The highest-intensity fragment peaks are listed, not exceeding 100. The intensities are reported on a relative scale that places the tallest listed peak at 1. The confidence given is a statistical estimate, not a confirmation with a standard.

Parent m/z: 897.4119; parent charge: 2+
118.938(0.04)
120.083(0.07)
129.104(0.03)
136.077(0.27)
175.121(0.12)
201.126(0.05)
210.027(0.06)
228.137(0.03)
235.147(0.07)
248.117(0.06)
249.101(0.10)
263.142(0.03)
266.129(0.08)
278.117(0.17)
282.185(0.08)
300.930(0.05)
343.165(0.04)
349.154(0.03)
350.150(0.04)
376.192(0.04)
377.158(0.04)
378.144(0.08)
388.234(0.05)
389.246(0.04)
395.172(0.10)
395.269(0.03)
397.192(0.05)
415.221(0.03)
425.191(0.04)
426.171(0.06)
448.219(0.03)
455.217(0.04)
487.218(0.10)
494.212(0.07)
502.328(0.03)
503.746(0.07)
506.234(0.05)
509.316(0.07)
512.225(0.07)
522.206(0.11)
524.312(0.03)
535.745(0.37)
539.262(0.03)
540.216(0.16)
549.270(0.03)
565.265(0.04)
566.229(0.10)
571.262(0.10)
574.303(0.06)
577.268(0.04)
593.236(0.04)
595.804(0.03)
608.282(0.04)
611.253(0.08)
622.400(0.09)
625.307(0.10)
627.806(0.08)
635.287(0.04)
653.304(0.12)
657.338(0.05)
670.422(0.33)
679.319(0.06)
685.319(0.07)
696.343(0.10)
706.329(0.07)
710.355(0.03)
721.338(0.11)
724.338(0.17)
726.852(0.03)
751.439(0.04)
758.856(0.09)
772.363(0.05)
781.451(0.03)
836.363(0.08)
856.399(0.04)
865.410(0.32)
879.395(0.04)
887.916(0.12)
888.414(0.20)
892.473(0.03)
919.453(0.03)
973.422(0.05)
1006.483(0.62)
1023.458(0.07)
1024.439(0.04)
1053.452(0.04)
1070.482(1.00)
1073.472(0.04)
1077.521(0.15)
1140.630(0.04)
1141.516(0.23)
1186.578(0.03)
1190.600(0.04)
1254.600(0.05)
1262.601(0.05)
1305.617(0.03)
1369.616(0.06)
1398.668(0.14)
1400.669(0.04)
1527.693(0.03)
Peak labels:
175.121: y1 +R
388.234: y3 +NV
574.303: y5 +GE
721.338: y6 +M[+15.9949]
836.363: y7 +D
973.422: y8 +H
487.218: y8++
1070.482: y9 +P
535.745: y9++
1141.516: y10 +A
571.262: y10++
1254.600: y11 +L
627.806: y11++
685.319: y12++ +D
758.856: y13++ +F
278.117: b3 +GGY
425.191: b4 +F
540.216: b5 +D
653.304: b6 +L
724.338: b7 +A
1073.472: b10 +PHD
657.338: y6-CH4SO
772.363: y7-CH4SO
455.217: y8-CH4SO++
1006.483: y9-CH4SO
1053.452: y9-NH3
503.746: y9-CH4SO++
1077.521: y10-CH4SO
539.262: y10-CH4SO++
1190.600: y11-CH4SO
595.804: y11-CH4SO++
726.852: y13-CH4SO++
522.206: b5-H2O
635.287: b6-H2O
706.329: b7-H2O
397.192: a4
625.307: a6
696.343: a7
865.410: parent-CH4SO++
888.414: parent-H2O++
282.185: int(LAP)
343.165: int(ENV)
350.150: int(PHD)
376.192: int(FDL)
426.171: int(YFD)
120.083: imm F
136.077: imm Y
Sequences that fit:
* GGYFDLAPHDM[+15.9949]GENVR | 0.99
Precursor error: +14.1 ppm
Explained intensity: 66%
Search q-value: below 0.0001
Stretches of unproven order: G1-Y3, G12-E13, N14-V15
Likely co-fragmented peptide: QHEPDSEFLYVGSER [z=2] - b2 266.129, b3 395.172, y4 448.219, y6 710.355, y12 1398.668

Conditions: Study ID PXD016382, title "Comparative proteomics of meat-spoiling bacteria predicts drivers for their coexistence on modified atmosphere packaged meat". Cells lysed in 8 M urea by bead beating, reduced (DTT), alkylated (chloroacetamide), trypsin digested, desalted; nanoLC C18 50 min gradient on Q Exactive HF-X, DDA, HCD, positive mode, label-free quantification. Recorded for this sample: material: bacterial cells; medium: meat simulation medium; time: exponential growth phase. The peptides result from digestion with trypsin. Data were collected with HCD fragmentation on Q Exactive HF-X.